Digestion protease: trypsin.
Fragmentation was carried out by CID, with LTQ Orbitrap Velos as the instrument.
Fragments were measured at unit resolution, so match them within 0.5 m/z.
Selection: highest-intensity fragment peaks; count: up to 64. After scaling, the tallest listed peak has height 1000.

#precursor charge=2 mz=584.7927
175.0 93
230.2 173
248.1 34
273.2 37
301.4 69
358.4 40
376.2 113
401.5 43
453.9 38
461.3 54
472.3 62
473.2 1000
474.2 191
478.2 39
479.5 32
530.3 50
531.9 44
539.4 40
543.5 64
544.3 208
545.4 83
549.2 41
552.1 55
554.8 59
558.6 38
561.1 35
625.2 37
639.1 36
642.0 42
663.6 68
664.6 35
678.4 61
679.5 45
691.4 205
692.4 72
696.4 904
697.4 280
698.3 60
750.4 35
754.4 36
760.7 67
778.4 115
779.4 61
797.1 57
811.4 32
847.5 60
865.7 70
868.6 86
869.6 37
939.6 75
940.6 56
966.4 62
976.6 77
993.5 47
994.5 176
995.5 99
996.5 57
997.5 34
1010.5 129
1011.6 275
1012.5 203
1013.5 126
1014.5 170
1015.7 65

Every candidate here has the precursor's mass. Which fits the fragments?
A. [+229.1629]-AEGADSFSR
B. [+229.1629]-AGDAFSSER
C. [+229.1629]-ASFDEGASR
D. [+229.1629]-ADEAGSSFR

[+229.1629]-AGDAFSSER, candidate B. Matched b and y ions: 7 for A, 14 for B, 5 for C and 8 for D.

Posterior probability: 99%
Peaks accounted for:
| m/z | ion |
|---|---|
| 175.0 | y1 |
| 478.2 | y4 |
| 625.2 | y5 |
| 696.4 | y6 |
| 811.4 | y7 |
| 868.6 | y8 |
| 358.4 | b2 |
| 473.2 | b3 |
| 544.3 | b4 |
| 691.4 | b5 |
| 778.4 | b6 |
| 994.5 | b8 |
| 461.3 | y4-NH3 |
| 678.4 | y6-H2O |
| 273.2 | a1 |
| 750.4 | a6 |
| 474.2 | b3 isotope |
| 545.4 | b4 isotope |
| 692.4 | b5 isotope |
| 697.4 | y6 isotope |
| 779.4 | b6 isotope |
| 869.6 | y8 isotope |
| 995.5 | b8 isotope |